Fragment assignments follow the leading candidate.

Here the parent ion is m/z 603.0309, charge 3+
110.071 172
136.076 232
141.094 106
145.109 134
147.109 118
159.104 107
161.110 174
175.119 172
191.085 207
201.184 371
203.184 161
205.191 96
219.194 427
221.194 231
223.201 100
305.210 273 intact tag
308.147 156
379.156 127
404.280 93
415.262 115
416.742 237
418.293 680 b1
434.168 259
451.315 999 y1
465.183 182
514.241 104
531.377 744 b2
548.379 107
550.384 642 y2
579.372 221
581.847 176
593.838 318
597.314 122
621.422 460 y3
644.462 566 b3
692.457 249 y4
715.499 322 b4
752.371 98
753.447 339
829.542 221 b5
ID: (+304.21)-ILIANN(+0.98)GNAAVK(+304.21) (confidence 85%); (+304.21)-ILIANNGN(+0.98)AAVK(+304.21) (confidence 10%)
The doubt is over which residue is modified.
PTMs: an iTRAQ 8-plex tag on the N-terminus, deamidation on N6 and an iTRAQ 8-plex tag on K12; Theoretical neutral mass: 1806.0825 Da; Matched intensity: 49%; Cleavages seen: 9 of 11; Source protein: biotin carboxylase (PTTT1_LOCUS32699, A0A8J9T785); Protein positions: 42-53; Protein's organism: Phaeodactylum tricornutum; Neutral mass: 1806.071 Da; Order not shown by the fragments: N6-N8

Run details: The biological material was derived from Phaeodactylum tricornutum. Proteolysis was carried out with trypsin. Mass spectrometer: LTQ Orbitrap Velos.